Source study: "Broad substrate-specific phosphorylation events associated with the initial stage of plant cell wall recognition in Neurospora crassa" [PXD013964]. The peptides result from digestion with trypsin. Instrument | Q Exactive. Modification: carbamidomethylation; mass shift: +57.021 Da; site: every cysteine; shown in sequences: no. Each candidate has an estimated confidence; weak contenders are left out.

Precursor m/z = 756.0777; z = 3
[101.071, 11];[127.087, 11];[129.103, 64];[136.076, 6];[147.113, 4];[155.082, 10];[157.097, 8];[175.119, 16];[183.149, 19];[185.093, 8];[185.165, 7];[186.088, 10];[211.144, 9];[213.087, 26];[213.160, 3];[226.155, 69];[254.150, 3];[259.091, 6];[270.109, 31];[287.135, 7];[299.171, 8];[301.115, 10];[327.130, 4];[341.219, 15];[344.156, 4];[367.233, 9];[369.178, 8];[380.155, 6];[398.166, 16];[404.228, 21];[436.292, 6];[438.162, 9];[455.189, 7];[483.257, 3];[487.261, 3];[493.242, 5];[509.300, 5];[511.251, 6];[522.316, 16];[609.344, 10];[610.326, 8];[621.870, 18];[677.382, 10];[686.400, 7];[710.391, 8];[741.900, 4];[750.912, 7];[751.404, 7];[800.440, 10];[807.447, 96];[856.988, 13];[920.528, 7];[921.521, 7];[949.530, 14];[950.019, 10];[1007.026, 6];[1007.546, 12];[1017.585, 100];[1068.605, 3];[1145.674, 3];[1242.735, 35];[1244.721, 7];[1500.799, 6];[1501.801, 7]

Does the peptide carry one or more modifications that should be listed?
No.

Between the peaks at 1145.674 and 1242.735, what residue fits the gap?
The gap is 97.061, which matches proline (P), residue mass 97.053.

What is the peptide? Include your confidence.
VGPDGQLVEEPKPLPTSPHLR
Conf.: firm, 99%
Other contenders: n/a

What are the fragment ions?
- 175.119: y1
- 522.316: y4
- 609.344: y5
- 710.391: y6
- 807.447: y7
- 404.228: y7^2
- 920.528: y8
- 1017.585: y9
- 509.300: y9^2
- 1145.674: y10
- 1242.735: y11
- 621.870: y11^2
- 686.400: y12^2
- 1500.799: y13
- 750.912: y13^2
- 800.440: y14^2
- 856.988: y15^2
- 949.530: y17^2
- 1007.026: y18^2
- 157.097: b2
- 254.150: b3
- 369.178: b4
- 677.382: y12-18^2
- 741.900: y13-18^2
- 129.103: a2
- 226.155: a3
- 127.087: int GP-28
- 155.082: int GP
- 183.149: int PL-28
- 185.093: int SP
- 185.165: int LV-28
- 186.088: int GQ
- 211.144: int PL
- 213.087: int PD
- 213.160: int LV
- 259.091: int EE
- 270.109: int GPD
- 299.171: int GQL
- 301.115: int DGQ
- 327.130: int GPDG
- 341.219: int QLV
- 398.166: int PDGQ
- 436.292: int PKPL
- 511.251: int PDGQL
- 101.071: imm. Q
- 1501.801: y13 iso1